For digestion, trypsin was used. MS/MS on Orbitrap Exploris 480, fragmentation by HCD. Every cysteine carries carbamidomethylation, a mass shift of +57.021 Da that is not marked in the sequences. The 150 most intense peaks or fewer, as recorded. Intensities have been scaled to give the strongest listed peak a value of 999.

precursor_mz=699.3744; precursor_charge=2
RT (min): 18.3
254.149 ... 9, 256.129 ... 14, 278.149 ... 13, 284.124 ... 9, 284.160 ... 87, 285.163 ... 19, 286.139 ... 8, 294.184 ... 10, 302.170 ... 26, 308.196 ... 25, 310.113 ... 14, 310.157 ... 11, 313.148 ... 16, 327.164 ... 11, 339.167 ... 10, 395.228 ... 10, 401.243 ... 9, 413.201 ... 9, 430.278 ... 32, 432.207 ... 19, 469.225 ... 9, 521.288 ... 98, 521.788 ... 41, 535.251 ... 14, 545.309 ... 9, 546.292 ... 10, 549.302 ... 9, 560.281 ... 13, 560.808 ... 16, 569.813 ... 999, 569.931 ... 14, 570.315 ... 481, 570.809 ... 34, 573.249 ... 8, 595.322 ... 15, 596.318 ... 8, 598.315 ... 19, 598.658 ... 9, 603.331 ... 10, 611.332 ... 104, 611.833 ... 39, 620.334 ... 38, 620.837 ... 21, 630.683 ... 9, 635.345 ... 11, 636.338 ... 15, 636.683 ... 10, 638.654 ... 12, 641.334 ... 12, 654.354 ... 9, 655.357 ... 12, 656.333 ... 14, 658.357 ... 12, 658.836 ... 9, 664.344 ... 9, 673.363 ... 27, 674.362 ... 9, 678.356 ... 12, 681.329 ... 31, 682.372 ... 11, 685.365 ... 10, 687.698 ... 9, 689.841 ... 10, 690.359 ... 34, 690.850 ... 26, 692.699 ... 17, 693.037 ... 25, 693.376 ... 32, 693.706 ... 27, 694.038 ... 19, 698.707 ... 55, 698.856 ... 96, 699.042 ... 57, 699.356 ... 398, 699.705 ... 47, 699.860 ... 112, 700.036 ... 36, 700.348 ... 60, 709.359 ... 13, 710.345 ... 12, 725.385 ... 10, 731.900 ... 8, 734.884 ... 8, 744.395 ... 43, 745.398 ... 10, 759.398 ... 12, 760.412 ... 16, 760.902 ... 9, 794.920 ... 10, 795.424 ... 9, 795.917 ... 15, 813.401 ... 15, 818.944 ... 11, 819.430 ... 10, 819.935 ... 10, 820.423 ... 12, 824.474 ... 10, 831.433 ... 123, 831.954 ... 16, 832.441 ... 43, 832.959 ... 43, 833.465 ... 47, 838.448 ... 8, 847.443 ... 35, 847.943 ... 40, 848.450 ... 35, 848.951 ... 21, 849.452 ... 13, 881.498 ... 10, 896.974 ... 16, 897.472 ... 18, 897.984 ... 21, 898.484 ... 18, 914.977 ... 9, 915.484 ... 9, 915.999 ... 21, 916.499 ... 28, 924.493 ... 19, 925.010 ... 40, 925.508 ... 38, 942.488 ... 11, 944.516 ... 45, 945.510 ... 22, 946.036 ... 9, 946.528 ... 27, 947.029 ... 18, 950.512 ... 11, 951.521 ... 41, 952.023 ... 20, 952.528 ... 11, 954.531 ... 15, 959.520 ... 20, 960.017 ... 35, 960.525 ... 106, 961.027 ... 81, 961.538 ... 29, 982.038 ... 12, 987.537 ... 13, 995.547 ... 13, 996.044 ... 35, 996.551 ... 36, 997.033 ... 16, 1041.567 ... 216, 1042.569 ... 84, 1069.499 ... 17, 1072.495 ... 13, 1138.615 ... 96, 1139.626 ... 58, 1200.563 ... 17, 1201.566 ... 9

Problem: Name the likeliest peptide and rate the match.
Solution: ASTPPISAQDALAR [99%]

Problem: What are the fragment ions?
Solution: 286.139 is int. STP, 308.196 is int. PPI, 339.167 is b4-H2O, 395.228 is int. PPIS, 430.278 is y4, 521.288 is y10++, 521.788 is y10++ isotope, 545.309 is y5, 549.302 is b6-H2O, 560.808 is y11-H2O++, 569.813 is y11++, 570.315 is y11++ isotope, 611.332 is y12-H2O++, 611.833 is y12-H2O++ isotope, 620.334 is y12++, 620.837 is y12++ isotope, 636.338 is b7-H2O, 655.357 is y6-H2O, 656.333 is y6-NH3, 673.363 is y6, 674.362 is y6 isotope, 725.385 is b8, 744.395 is y7, 745.398 is y7 isotope, 831.433 is y8, 832.441 is y8 isotope, 944.516 is y9, 1041.567 is y10, 1042.569 is y10 isotope, 1138.615 is y11, 1139.626 is y11 isotope

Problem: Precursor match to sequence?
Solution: The theoretical m/z is 699.3728, which gives an error of +2.3 ppm.

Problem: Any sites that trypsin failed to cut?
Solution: Zero missed sites.